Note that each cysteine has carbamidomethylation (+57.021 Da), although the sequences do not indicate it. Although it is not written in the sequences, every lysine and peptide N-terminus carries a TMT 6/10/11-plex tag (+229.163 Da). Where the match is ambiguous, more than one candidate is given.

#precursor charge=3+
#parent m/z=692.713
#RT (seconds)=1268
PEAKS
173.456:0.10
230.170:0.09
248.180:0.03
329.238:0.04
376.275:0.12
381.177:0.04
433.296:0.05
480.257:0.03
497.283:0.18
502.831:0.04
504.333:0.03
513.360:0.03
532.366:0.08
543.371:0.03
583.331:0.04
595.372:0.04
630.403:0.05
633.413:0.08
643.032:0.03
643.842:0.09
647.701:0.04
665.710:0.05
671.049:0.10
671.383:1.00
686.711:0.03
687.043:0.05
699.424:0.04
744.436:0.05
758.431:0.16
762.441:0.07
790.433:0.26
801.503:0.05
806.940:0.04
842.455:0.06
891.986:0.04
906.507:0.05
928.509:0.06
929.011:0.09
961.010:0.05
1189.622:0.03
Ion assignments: 230.17 whole tag; 376.28 y1; 381.18 PPGE internal; 532.37 y3; 543.37 b3; 630.40 b4; 633.41 y4; 643.84 y11++; 762.44 a5; 790.43 b5; 906.51 y7; 1189.62 y10
Candidate: LTVSCPPGEGSETGVK, probability 0.90
Mods: only the fixed ones; Explained intensity: 28%; Measured neutral mass: 2075.117 Da; Stretches of unproven order: L1-V3, P7-E9, G10-E12, G14-V15

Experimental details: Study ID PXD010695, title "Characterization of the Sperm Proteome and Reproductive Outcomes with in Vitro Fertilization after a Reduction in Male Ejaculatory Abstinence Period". The sample was sourced from Homo sapiens. Recorded for this sample: material: sperm from semen; clinical group: normal. Proteolytic enzyme: trypsin. Setup: Orbitrap Fusion, HCD.